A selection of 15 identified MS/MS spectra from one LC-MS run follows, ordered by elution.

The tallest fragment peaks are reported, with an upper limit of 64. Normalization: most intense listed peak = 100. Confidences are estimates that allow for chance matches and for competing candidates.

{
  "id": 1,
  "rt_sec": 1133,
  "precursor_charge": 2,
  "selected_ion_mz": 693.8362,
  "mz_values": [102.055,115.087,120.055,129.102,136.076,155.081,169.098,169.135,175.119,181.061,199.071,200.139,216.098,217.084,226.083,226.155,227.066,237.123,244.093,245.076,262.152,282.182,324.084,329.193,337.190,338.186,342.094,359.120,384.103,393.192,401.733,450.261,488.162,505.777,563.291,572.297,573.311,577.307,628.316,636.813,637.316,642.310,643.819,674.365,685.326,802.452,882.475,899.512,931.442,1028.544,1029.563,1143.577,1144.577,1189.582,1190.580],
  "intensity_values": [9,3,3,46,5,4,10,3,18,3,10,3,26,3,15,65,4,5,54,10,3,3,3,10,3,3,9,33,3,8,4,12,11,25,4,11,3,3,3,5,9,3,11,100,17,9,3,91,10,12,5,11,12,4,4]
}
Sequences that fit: {"NEDEPKPALMSR": "99%"}
Molecular formula: C57H95N17O21S
Calculated monoisotopic mass: 1385.6609 Da
Intensity explained: 79%
Bonds covered: 10 of 11
Labelled peaks: 674.365 [y6], 899.512 [y8], 226.155 [PK internal], 244.093 [b2], 359.120 [b3], 216.098 [a2], 505.777 [y9-H2O^2+], 175.119 [y1], 685.326 [precursor-NH3^2+], 226.083 [b2-H2O], 450.261 [y8^2+], 1144.577 [y10 isotope], 1028.544 [y9], 488.162 [b4], 572.297 [y10^2+], 1143.577 [y10], 245.076 [ED internal], 169.098 [PA internal], 102.055 [immonium E], 802.452 [y7], 342.094 [b3-NH3], 393.192 [y3], 636.813 [y11^2+], 227.066 [b2-NH3], 401.733 [y7^2+], 563.291 [y10-H2O^2+], 882.475 [y8-NH3], 262.152 [y2], 577.307 [y5], 282.182 [PAL internal]

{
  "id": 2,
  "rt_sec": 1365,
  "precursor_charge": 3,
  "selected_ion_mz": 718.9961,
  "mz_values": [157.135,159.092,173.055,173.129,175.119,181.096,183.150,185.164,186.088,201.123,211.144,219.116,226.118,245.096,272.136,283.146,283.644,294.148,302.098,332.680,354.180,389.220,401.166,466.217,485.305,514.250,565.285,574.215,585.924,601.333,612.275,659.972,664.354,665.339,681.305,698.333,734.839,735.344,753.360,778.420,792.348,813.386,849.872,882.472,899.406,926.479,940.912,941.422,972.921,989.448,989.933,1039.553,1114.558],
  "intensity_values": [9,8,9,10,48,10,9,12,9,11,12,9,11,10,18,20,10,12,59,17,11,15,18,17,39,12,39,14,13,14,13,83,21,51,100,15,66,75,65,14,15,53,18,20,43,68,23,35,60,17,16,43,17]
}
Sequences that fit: {"LPM(+15.99)VDDLRDESDHENPTR": "90%"}
Molecular formula: C87H139N27O35S
Calculated monoisotopic mass: 2153.9648 Da
Intensity explained: 37%
Bonds covered: 8 of 17
Labelled peaks: 681.305 [y17^3+], 735.344 [y6-H2O], 734.839 [y12^2+], 753.360 [y6], 972.921 [y16^2+], 175.119 [y1], 899.406 [y15^2+], 849.872 [y14^2+], 792.348 [y13^2+], 574.215 [PM(+15.99)VDD internal], 211.144 [b2], 183.150 [a2]

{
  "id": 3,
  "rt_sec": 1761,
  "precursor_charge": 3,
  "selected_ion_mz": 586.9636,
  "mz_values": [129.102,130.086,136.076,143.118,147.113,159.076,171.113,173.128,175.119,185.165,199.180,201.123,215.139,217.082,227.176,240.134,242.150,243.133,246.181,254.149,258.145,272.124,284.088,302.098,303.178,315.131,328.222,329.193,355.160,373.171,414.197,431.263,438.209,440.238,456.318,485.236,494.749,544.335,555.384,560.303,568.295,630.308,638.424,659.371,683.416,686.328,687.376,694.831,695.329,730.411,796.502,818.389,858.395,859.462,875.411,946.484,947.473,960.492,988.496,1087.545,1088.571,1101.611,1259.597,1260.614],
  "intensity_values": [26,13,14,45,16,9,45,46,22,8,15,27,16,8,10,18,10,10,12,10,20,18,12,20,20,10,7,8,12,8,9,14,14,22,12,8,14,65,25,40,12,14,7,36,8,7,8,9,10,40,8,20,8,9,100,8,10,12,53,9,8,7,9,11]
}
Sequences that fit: {"VASLEGDVLGSYQHGAR": "99%"}
Molecular formula: C75H119N23O26
Calculated monoisotopic mass: 1757.8697 Da
Intensity explained: 52%
Bonds covered: 11 of 16
Labelled peaks: 875.411 [y8], 988.496 [y9], 173.128 [SL-CO internal], 143.118 [a2], 171.113 [b2], 201.123 [SL internal], 440.238 [y4], 175.119 [y1], 303.178 [y3], 302.098 [EGD internal], 258.145 [b3], 818.389 [y7], 272.124 [GDV internal], 240.134 [b3-H2O], 215.139 [LE-CO internal], 494.749 [y9^2+], 438.209 [y8^2+], 136.076 [immonium Y], 630.308 [y12^2+], 568.295 [y5], 284.088 [EGD-H2O internal], 695.329 [y13^2+ isotope], 243.133 [LE internal], 159.076 [AS internal], 694.831 [y13^2+]

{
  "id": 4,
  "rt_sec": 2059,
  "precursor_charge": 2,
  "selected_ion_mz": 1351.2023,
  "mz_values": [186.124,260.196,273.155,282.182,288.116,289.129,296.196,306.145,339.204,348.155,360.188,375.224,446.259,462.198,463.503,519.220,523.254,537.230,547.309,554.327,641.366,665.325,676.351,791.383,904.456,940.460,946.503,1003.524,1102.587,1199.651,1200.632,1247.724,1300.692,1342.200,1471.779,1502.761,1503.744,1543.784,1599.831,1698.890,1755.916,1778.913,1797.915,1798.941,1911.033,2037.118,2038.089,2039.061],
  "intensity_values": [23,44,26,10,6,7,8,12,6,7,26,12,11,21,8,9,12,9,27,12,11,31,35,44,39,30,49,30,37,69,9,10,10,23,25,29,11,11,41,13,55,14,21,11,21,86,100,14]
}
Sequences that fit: {"AAYSSGKPAIGVGAGNTPVVIDETADIK": "99%"}
Molecular formula: C118H193N31O41
Calculated monoisotopic mass: 2700.3970 Da
Intensity explained: 75%
Bonds covered: 18 of 27
Labelled peaks: 2037.118 [y21], 1199.651 [y11], 1755.916 [y18], 946.503 [b10], 791.383 [y7], 260.196 [y2], 1599.831 [b18], 904.456 [y8], 1102.587 [b12], 676.351 [y6], 665.325 [b7], 1003.524 [b11], 1502.761 [b17], 547.309 [y5], 273.155 [SGK internal], 360.188 [SSGK internal], 1471.779 [y14], 186.124 [GK internal], 1342.200 [precursor-H2O^2+], 1911.033 [b21], 462.198 [b5-H2O], 1698.890 [b19], 306.145 [b3], 375.224 [y3], 446.259 [y4], 1300.692 [y12], 282.182 [PAI internal], 519.220 [b6-H2O], 537.230 [b6], 296.196 [PVV internal], 339.204 [PAIG internal]

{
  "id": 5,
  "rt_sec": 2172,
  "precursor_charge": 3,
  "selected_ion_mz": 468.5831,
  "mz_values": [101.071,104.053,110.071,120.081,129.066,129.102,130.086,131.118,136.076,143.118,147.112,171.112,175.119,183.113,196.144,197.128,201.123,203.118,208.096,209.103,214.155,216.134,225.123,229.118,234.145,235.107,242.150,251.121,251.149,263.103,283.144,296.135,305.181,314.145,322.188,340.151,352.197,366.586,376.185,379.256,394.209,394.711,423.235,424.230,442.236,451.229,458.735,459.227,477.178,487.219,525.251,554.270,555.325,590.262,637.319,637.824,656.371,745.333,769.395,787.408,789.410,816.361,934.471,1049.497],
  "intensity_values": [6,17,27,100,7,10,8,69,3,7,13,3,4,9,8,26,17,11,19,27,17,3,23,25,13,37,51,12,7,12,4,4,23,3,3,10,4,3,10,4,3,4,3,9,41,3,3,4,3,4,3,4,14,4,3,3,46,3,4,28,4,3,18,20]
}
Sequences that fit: {"LQIDFMTIHASK": "99%"}
Molecular formula: C63H102N16O18S
Calculated monoisotopic mass: 1402.7279 Da
Intensity explained: 74%
Bonds covered: 10 of 11
Labelled peaks: 120.081 [immonium F], 242.150 [b2], 656.371 [y6], 442.236 [y4], 235.107 [DF-CO internal], 787.408 [y7], 209.103 [HA internal], 110.071 [immonium H], 229.118 [ID internal], 305.181 [y3], 225.123 [b2-NH3], 1049.497 [y9], 934.471 [y8], 104.053 [immonium M], 214.155 [a2], 201.123 [ID-CO internal], 555.325 [y5], 147.112 [y1], 234.145 [y2], 263.103 [DF internal], 376.185 [IDF internal], 129.102 [y1-H2O], 424.230 [y4-H2O], 130.086 [y1-NH3], 251.149 [IH internal], 101.071 [immonium Q], 769.395 [y7-H2O], 352.197 [TIH internal], 296.135 [HAS internal], 459.227 [y8-NH3^2+], 423.235 [TIHA internal], 394.209 [y7^2+], 637.824 [y11-NH3^2+ isotope], 322.188 [IHA internal], 637.319 [y11-NH3^2+], 458.735 [y8-H2O^2+], 216.134 [y2-H2O], 525.251 [y9^2+]

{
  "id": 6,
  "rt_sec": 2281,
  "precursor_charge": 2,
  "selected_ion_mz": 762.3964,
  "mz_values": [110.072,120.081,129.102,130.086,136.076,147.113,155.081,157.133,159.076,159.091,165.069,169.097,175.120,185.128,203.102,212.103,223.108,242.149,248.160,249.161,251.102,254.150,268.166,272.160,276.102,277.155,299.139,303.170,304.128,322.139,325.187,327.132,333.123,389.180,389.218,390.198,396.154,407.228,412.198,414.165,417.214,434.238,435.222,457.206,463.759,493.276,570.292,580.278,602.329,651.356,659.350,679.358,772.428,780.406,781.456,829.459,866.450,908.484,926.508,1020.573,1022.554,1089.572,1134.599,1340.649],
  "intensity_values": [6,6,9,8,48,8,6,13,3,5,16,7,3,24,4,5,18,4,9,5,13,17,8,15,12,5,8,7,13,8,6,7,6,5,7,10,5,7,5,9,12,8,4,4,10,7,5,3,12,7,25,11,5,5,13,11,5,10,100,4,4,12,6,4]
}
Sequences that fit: {"LASYYPGIGPAWTK": "99%"}
Molecular formula: C74H106N16O19
Calculated monoisotopic mass: 1522.7820 Da
Intensity explained: 73%
Bonds covered: 11 of 13
Labelled peaks: 926.508 [y9], 136.076 [immonium Y], 659.350 [y6], 185.128 [b2], 223.108 [SY-CO internal], 254.150 [b3-H2O], 272.160 [b3], 251.102 [SY internal], 157.133 [a2], 304.128 [ASY-H2O internal], 602.329 [y5], 1089.572 [y10], 417.214 [b4-H2O], 829.459 [y8], 463.759 [y9^2+], 414.165 [SYY internal], 248.160 [y2], 129.102 [y1-H2O], 147.113 [y1], 268.166 [PGI internal], 130.086 [y1-NH3], 434.238 [y3], 322.139 [ASY internal], 299.139 [YY-CO internal], 407.228 [a4], 169.097 [PA internal], 493.276 [PGIGPA internal], 327.132 [YY internal], 155.081 [PG internal], 325.187 [PGIG internal], 396.154 [SYY-H2O internal], 159.091 [immonium W], 772.428 [y7], 412.198 [GPAW internal], 435.222 [b4], 159.076 [AS internal], 580.278 [b5-H2O]

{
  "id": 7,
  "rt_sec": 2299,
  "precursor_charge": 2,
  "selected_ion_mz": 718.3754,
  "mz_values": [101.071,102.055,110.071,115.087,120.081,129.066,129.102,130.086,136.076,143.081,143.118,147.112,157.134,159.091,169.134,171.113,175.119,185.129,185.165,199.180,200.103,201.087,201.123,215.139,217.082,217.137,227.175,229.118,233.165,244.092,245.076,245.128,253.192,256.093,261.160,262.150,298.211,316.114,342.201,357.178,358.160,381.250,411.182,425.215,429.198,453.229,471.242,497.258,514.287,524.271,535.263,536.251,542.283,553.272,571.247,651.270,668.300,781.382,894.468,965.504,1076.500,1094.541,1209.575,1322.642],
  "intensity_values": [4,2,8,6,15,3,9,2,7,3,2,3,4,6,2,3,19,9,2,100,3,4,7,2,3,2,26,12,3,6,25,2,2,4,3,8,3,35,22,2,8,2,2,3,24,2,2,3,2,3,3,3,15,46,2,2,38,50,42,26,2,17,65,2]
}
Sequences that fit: {"LIDEALLDQYSR": "99%"}
Molecular formula: C63H102N16O22
Calculated monoisotopic mass: 1434.7355 Da
Intensity explained: 87%
Bonds covered: 11 of 11
Labelled peaks: 199.180 [a2], 1209.575 [y10], 781.382 [y6], 553.272 [y4], 894.468 [y7], 668.300 [y5], 316.114 [DEA internal], 227.175 [b2], 965.504 [y8], 245.076 [DE internal], 429.198 [IDEA internal], 342.201 [b3], 175.119 [y1], 1094.541 [y9], 542.283 [b5], 229.118 [ID internal], 185.129 [AL internal], 358.160 [IDE internal], 262.150 [y2], 136.076 [immonium Y], 201.123 [ID-CO internal], 244.092 [DQ internal], 201.087 [EA internal], 157.134 [AL-CO internal], 101.071 [immonium Q], 217.082 [DE-CO internal], 425.215 [y3], 536.251 [y4-NH3], 298.211 [ALL internal], 524.271 [b5-H2O], 535.263 [y4-H2O], 514.287 [a5], 1322.642 [y11], 453.229 [b4-H2O], 651.270 [y5-NH3], 471.242 [b4], 245.128 [y2-NH3], 357.178 [LDQ internal], 102.055 [immonium E]

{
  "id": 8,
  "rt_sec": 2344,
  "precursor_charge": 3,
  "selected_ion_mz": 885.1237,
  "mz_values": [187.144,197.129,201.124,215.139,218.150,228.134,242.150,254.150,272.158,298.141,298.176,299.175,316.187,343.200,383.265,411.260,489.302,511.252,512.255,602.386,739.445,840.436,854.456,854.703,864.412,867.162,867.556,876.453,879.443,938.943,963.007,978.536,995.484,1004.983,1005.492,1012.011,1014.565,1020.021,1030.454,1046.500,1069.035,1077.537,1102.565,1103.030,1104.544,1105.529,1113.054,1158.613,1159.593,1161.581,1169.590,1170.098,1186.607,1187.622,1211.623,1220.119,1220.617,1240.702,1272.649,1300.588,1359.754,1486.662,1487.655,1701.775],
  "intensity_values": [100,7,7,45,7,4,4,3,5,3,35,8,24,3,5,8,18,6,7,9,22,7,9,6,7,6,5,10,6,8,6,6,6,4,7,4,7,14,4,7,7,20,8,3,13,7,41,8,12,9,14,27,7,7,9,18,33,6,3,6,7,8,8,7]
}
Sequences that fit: {"TLTIADNGVGMNRDEVIDHLGTIAK": "90%"}
Molecular formula: C112H189N33O39S
Calculated monoisotopic mass: 2652.3541 Da
Intensity explained: 65%
Bonds covered: 10 of 24
Labelled peaks: 187.144 [a2], 215.139 [b2], 1113.054 [y21^2+], 298.176 [b3-H2O], 1220.617 [y23^2+ isotope], 1170.098 [y22^2+ isotope], 316.187 [b3], 739.445 [y7], 1077.537 [y20^2+], 489.302 [y5], 1220.119 [y23^2+], 1020.021 [y19^2+], 1169.590 [y22^2+], 1104.544 [y21-NH3^2+], 602.386 [y6], 411.260 [b4-H2O], 197.129 [b2-H2O], 218.150 [y2], 201.124 [y2-NH3], 963.007 [y18^2+], 879.443 [precursor-NH3^3+], 272.158 [LGT internal], 254.150 [LGT-H2O internal], 1103.030 [b21-NH3^2+], 343.200 [GTIA internal]

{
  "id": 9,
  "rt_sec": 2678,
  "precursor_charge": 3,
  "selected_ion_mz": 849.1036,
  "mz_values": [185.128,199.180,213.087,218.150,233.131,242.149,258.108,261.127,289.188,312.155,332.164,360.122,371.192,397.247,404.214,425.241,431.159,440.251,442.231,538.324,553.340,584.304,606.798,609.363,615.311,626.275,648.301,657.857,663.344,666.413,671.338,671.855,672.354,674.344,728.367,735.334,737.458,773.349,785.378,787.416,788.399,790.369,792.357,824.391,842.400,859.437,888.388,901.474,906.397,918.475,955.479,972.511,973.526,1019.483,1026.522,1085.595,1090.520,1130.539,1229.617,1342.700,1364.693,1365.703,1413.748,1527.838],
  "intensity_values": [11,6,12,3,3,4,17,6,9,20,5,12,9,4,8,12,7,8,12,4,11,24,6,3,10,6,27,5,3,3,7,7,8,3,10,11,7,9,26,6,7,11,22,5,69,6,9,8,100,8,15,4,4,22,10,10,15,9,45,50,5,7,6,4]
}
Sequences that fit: {"GAELANSFKPDVIIALGGGSPM(+15.99)DAAK": "99%"}
Molecular formula: C111H181N29O37S
Calculated monoisotopic mass: 2544.2894 Da
Intensity explained: 83%
Bonds covered: 17 of 25
Labelled peaks: 906.397 [y10], 842.400 [y10-CH4SO], 1342.700 [b13], 1229.617 [b12], 648.301 [y6], 785.378 [y9-CH4SO], 584.304 [y6-CH4SO], 1019.483 [y11], 792.357 [y8], 312.155 [PDV internal], 258.108 [b3], 1090.520 [y12], 955.479 [y11-CH4SO], 360.122 [PM(+15.99)D internal], 442.231 [b5], 213.087 [PD internal], 425.241 [PDVI internal], 185.128 [LA internal], 735.334 [y7], 790.369 [b8], 615.311 [b12^2+], 1026.522 [y12-CH4SO], 289.188 [y3], 1130.539 [b11], 371.192 [b4], 773.349 [b8-NH3], 888.388 [y10-H2O], 918.475 [b9], 404.214 [y4], 440.251 [KPDV internal], 672.354 [b13^2+ isotope], 671.338 [y7-CH4SO], 671.855 [b13^2+], 431.159 [PM(+15.99)DA internal], 626.275 [b7-NH3], 606.798 [b12-NH3^2+], 242.149 [ALG internal], 538.324 [PDVII internal], 663.344 [b13-NH3^2+], 218.150 [y2], 609.363 [PDVIIA internal]

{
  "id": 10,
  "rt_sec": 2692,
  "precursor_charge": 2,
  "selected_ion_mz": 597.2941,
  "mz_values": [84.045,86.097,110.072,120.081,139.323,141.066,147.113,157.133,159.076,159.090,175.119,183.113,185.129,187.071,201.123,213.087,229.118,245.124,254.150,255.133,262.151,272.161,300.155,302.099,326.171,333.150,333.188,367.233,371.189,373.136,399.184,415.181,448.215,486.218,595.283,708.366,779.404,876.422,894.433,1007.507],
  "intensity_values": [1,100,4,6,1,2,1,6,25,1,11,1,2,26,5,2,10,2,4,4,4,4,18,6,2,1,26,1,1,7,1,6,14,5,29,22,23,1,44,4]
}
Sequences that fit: {"DAIDALFDASR": "99%"}
Molecular formula: C51H80N14O19
Calculated monoisotopic mass: 1192.5724 Da
Intensity explained: 91%
Bonds covered: 9 of 10
Labelled peaks: 86.097 [immonium L/I], 894.433 [y8], 595.283 [y5], 187.071 [b2], 333.188 [y3], 159.076 [a2], 779.404 [y7], 708.366 [y6], 300.155 [b3], 448.215 [y4], 175.119 [y1], 229.118 [ID internal], 415.181 [b4], 120.081 [immonium F], 157.133 [AI-CO internal], 201.123 [ID-CO internal], 486.218 [b5], 262.151 [y2], 1007.507 [y9], 272.161 [a3], 245.124 [y2-NH3], 185.129 [AI internal], 876.422 [y8-H2O], 371.189 [AIDA internal]

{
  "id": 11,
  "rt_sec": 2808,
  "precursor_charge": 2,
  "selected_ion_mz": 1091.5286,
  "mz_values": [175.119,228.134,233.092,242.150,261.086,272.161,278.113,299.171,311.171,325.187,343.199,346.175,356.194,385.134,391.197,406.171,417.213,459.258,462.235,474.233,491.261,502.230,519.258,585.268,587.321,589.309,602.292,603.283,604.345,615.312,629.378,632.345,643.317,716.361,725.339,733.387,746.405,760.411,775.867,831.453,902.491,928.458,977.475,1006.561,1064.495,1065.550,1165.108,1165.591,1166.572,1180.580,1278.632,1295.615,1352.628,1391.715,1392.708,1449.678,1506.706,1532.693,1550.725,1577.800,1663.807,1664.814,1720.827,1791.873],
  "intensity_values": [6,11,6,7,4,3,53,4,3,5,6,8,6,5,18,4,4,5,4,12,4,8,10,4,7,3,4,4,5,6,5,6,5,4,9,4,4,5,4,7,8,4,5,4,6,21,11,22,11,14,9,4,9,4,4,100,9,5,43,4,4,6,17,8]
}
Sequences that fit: {"YNIAGITPGDDYAAMNQVLR": "99%"}
Molecular formula: C95H148N26O31S
Calculated monoisotopic mass: 2181.0525 Da
Intensity explained: 71%
Bonds covered: 15 of 19
Labelled peaks: 1449.678 [y13], 278.113 [b2], 1550.725 [y14], 1065.550 [y9], 391.197 [b3], 1720.827 [y16], 1180.580 [y10], 228.134 [NI internal], 519.258 [b5], 725.339 [y13^2+], 1352.628 [y12], 1791.873 [y17], 502.230 [b5-NH3], 902.491 [y8], 831.453 [y7], 242.150 [IAG internal], 632.345 [b6], 615.312 [b6-NH3], 175.119 [y1], 343.199 [AGIT internal], 1664.814 [y15 isotope], 356.194 [NIAG internal], 629.378 [y5], 604.345 [a6], 760.411 [y6], 385.134 [PGDD internal], 462.235 [b4], 716.361 [b7-NH3], 491.261 [a5], 1295.615 [y11], 1663.807 [y15], 775.867 [y14^2+], 261.086 [b2-NH3], 299.171 [NIA internal], 733.387 [b7], 272.161 [GIT internal]

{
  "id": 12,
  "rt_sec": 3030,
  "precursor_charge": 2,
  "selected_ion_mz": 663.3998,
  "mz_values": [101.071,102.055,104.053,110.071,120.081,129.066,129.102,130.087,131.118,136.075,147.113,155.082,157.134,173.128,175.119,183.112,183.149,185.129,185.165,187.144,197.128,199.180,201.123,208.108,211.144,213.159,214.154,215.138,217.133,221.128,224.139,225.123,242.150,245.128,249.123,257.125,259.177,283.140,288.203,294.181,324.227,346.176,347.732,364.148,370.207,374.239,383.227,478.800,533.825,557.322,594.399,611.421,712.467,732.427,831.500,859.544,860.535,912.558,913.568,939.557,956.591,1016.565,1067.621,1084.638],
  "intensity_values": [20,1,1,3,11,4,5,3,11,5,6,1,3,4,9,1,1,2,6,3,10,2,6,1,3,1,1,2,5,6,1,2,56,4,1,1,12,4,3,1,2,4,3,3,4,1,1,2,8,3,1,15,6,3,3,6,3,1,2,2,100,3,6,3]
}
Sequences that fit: {"GALQPFTPLLLR": "99%"}
Molecular formula: C63H104N16O15
Calculated monoisotopic mass: 1324.7867 Da
Intensity explained: 71%
Bonds covered: 8 of 11
Labelled peaks: 956.591 [y8], 242.150 [b3], 101.071 [a2], 611.421 [y5], 120.081 [immonium F], 175.119 [y1], 533.825 [y9-H2O^2+], 221.128 [FT-CO internal], 1067.621 [y9-NH3], 712.467 [y6], 859.544 [y7], 217.133 [PF-CO internal], 129.066 [b2], 245.128 [PF internal], 346.176 [PFT internal], 370.207 [b4], 288.203 [y2], 211.144 [PL internal], 347.732 [y6-H2O^2+], 157.134 [AL-CO internal], 185.129 [AL internal], 324.227 [PLL internal], 939.557 [y8-NH3], 478.800 [y8^2+], 224.139 [b3-H2O], 249.123 [FT internal], 214.154 [a3], 594.399 [y5-NH3], 183.149 [PL-CO internal]

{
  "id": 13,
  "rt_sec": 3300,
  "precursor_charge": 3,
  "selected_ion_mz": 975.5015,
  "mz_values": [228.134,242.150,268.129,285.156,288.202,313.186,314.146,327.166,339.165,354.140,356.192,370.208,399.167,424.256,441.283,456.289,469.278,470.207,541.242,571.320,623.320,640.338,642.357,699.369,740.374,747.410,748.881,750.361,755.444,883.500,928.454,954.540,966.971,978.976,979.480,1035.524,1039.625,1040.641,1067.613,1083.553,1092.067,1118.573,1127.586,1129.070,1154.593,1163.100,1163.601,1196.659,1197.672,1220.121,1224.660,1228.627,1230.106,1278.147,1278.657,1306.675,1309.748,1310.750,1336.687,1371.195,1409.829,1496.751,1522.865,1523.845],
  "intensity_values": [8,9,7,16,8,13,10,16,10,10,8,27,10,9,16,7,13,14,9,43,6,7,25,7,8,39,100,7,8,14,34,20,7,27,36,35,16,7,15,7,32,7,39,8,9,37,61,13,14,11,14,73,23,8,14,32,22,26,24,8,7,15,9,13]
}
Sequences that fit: {"ALQGVMAALLTPFDHQQQLDSESLRR": "90%"}
Molecular formula: C126H206N38O40S
Calculated monoisotopic mass: 2923.4974 Da
Intensity explained: 62%
Bonds covered: 11 of 25
Labelled peaks: 748.881 [y12^2+], 1228.627 [y21^2+], 1163.601 [y20^2+ isotope], 1127.586 [y19^2+], 747.410 [y6], 1163.100 [y20^2+], 979.480 [y16^2+ isotope], 1035.524 [y17^2+], 928.454 [y15^2+], 1306.675 [y23^2+], 1092.067 [y18^2+], 370.208 [b4], 978.976 [y16^2+], 642.357 [y5-H2O], 285.156 [QGV internal], 441.283 [a5], 1496.751 [y12], 1278.657 [y22^2+ isotope], 469.278 [b5], 313.186 [b3], 1220.121 [y21-NH3^2+], 242.150 [LQ internal], 1154.593 [y20-NH3^2+], 740.374 [y12-NH3^2+], 1278.147 [y22^2+], 1083.553 [y18-NH3^2+], 1118.573 [y19-H2O^2+], 966.971 [b18-NH3^2+]

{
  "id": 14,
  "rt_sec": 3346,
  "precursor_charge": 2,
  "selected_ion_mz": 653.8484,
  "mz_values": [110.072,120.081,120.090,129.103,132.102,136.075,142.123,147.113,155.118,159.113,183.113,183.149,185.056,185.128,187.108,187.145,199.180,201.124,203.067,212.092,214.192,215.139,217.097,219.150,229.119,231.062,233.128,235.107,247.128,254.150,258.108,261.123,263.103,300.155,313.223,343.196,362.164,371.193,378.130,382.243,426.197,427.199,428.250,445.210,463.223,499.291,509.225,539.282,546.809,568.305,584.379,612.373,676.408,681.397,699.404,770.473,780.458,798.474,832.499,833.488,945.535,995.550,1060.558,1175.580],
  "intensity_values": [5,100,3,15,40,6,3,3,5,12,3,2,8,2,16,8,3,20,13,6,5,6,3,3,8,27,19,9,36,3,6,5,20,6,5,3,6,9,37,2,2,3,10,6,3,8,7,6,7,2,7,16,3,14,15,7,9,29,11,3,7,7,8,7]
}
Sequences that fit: {"KLADALSVFDDL": "99%"}
Molecular formula: C59H95N13O20
Calculated monoisotopic mass: 1305.6816 Da
Intensity explained: 75%
Bonds covered: 9 of 11
Labelled peaks: 120.081 [immonium F], 132.102 [y1], 378.130 [FDD internal], 247.128 [y2], 798.474 [b8], 231.062 [DD internal], 201.124 [LS internal], 263.103 [FD internal], 612.373 [b6], 187.108 [SV internal], 699.404 [b7], 681.397 [b7-H2O], 203.067 [DD-CO internal], 159.113 [SV-CO internal], 428.250 [b4], 235.107 [FD-CO internal], 371.193 [LADA internal], 780.458 [b8-H2O], 499.291 [b5], 229.119 [y2-H2O], 1060.558 [b10], 509.225 [y4], 1175.580 [b11], 584.379 [a6], 770.473 [a8], 945.535 [b9], 258.108 [ADA internal], 300.155 [LAD internal], 313.223 [b3], 214.192 [a2], 183.113 [LS-H2O internal], 185.128 [LA internal]

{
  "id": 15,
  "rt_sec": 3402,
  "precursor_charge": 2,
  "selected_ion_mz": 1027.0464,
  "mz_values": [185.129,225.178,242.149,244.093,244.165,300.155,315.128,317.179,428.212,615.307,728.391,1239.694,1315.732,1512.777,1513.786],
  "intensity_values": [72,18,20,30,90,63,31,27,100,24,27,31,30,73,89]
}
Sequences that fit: {"IADQISDAVLDAILQQDPK": "90%"}
Molecular formula: C89H149N23O32
Calculated monoisotopic mass: 2052.0739 Da
Intensity explained: 90%
Bonds covered: 8 of 18
Labelled peaks: 428.212 [b4], 244.165 [y2], 1513.786 [y14 isotope], 1512.777 [y14], 185.129 [b2], 300.155 [b3], 1239.694 [y11], 315.128 [ADQ internal], 244.093 [DQ internal], 728.391 [y6], 615.307 [y5], 242.149 [QI internal]

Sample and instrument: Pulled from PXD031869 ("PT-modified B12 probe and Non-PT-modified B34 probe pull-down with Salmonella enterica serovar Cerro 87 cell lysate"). The biological source of the sample is Salmonella enterica subsp. enterica serovar Cerro. The digestion used trypsin. The instrument in this experiment was Q Exactive.